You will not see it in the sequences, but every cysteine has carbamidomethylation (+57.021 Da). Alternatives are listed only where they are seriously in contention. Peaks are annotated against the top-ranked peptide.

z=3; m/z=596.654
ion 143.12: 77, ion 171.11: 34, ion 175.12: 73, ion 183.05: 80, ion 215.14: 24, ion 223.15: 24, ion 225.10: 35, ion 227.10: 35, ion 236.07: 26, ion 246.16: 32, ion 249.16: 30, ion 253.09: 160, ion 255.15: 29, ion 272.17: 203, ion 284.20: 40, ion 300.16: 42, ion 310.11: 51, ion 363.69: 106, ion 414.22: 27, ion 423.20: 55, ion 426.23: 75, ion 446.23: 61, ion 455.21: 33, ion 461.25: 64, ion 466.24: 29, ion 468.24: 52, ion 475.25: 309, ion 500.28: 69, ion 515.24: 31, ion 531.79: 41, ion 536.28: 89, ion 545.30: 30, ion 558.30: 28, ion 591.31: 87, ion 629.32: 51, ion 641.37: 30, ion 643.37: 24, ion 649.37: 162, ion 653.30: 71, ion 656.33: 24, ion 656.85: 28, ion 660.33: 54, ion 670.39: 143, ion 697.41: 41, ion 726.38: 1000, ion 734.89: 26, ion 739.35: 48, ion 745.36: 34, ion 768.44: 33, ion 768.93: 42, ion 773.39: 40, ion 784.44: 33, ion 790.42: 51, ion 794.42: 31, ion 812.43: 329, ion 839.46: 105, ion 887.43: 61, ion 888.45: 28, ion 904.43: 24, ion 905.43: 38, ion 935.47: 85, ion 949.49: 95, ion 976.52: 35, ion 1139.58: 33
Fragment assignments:
internal-GL-CO: 143.12
internal-GL: 171.11
y_1: 175.12
a_2: 225.10
internal-PQ[Deamidated]: 227.10
b_2: 253.09
y_2-NH3: 255.15
y_2: 272.17
internal-GLL: 284.20
b_3: 310.11
y_6^2: 363.69
internal-IYH: 414.22
b_4: 423.20
internal-PQ[Deamidated]VE: 455.21
b_8-H2O^2: 466.24
b_8^2: 475.25
y_4: 500.28
b_9^2: 531.79
b_5: 536.28
y_5: 629.32
b_6: 649.37
y_6: 726.38
y_13^2: 768.44
y_13^2+i: 768.93
a_7: 784.44
b_7-H2O: 794.42
b_7: 812.43
y_7: 839.46
b_8: 949.49
y_8: 976.52
y_9: 1139.58
Sequence: DHGLLIYHIPQ[Deamidated]VEPR
Estimated probability: 99%
Alternatives: nothing close
Modified residues: deamidation on Q11; Elemental formula: C82H126N22O23; Monoisotopic mass: 1786.9366 Da; Protein's organism: Homo sapiens

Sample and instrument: Origin (species): Homo sapiens. Sample details: run type: fraction series; strain: Jurkat; material: cell lysate; extract: ubiquitinated peptides (COFRADIC enrichment); method: Q Exactive. The protease here was trypsin. MS2 fragmentation method: HCD.